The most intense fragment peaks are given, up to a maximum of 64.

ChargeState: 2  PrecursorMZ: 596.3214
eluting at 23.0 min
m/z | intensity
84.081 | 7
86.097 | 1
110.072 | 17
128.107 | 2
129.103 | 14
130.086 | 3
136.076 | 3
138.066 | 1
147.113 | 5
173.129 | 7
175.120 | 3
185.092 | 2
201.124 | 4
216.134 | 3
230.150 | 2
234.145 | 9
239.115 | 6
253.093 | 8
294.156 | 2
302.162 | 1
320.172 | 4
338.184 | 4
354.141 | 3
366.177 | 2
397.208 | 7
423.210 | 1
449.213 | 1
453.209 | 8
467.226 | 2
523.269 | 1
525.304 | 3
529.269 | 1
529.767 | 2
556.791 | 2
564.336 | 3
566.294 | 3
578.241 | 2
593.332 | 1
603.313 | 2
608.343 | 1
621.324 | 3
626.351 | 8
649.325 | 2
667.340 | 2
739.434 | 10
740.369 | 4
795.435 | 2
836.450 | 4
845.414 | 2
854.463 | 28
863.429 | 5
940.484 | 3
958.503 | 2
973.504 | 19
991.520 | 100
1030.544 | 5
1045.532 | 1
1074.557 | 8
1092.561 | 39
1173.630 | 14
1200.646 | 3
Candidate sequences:
1. VTHDITKYSK (very high)
Monoisotopic mass: 1190.6295 Da; Share of listed intensity explained: 85%; Cleavages seen: 9 of 9; Species: Homo sapiens; Observed mass: 1190.628 Da; Order taken from the database: none
Peak identities: 147.113 (y1), 234.145 (y2), 397.208 (y3), 525.304 (y4), 626.351 (y5), 739.434 (y6), 854.463 (y7), 991.520 (y8), 1092.561 (y9), 201.124 (b2), 338.184 (b3), 453.209 (b4), 566.294 (b5), 667.340 (b6), 795.435 (b7), 958.503 (b8), 1045.532 (b9), 523.269 (b9 2+), 129.103 (y1-H2O), 130.086 (y1-NH3), 216.134 (y2-H2O), 608.343 (y5-H2O), 836.450 (y7-H2O), 973.504 (y8-H2O), 1074.557 (y9-H2O), 320.172 (b3-H2O), 649.325 (b6-H2O), 940.484 (b8-H2O), 173.129 (a2), 230.150 (internal TK), 239.115 (internal TH), 253.093 (internal HD), 354.141 (internal THD), 366.177 (internal HDI), 467.226 (internal THDI), 84.081 (immonium K-NH3), 86.097 (immonium L/I), 110.072 (immonium H), 136.076 (immonium Y)

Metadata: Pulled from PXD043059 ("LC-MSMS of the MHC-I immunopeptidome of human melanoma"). In terms of species, the sample is from Homo sapiens. Recorded for this sample: extract: MHC class I immunoprecipitated peptides. The experiment did not involve protease digestion of the sample. The data come from orbitrap.